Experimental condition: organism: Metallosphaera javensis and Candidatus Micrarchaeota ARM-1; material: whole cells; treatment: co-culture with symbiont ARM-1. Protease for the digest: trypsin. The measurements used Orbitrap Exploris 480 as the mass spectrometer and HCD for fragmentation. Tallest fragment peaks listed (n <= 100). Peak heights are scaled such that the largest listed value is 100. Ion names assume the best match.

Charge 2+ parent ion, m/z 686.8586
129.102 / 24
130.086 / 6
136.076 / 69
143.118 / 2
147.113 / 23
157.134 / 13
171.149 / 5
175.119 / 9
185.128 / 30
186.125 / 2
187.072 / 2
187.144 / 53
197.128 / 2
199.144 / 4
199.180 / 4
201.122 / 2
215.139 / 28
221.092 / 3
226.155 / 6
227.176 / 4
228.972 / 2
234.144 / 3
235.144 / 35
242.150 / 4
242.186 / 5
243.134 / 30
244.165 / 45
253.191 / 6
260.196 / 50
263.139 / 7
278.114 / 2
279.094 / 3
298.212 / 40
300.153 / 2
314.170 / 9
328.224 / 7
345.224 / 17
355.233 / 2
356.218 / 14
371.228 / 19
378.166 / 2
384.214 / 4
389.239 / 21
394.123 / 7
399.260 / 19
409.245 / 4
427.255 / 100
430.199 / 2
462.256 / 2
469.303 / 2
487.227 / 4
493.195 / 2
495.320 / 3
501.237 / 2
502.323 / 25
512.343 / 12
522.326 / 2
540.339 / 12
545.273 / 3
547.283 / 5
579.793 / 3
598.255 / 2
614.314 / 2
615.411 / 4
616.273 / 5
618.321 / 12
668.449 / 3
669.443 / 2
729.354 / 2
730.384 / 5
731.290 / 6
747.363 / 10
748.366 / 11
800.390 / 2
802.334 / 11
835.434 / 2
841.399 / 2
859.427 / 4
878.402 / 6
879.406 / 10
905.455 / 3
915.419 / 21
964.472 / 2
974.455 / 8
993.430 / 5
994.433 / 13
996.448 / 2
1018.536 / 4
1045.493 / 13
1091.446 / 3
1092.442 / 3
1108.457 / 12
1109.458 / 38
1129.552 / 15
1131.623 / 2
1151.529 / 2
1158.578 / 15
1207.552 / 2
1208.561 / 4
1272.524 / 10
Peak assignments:
y1-H2O	129.102
y1-NH3	130.086
y1	147.113
a2	187.144
b2-H2O	197.128
b2	215.139
y2-H2O	226.155
y2	244.165
int ILA	298.212
int LAD	300.153
b3	328.224
b4	399.260
int GKWD	487.227
y4	545.273
y10++	579.793
y6	730.384
y7	859.427
y8	974.455
y9	1045.493
b10	1129.552
y10	1158.578
Match: TILADEGKWDPK (confidence 0.99)
Mods: none; Backbone bonds with an ion: 8 of 11; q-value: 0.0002; Neutral mass: 1371.703 Da; Order taken from the database: T1-I2, G7-K8, W9-D10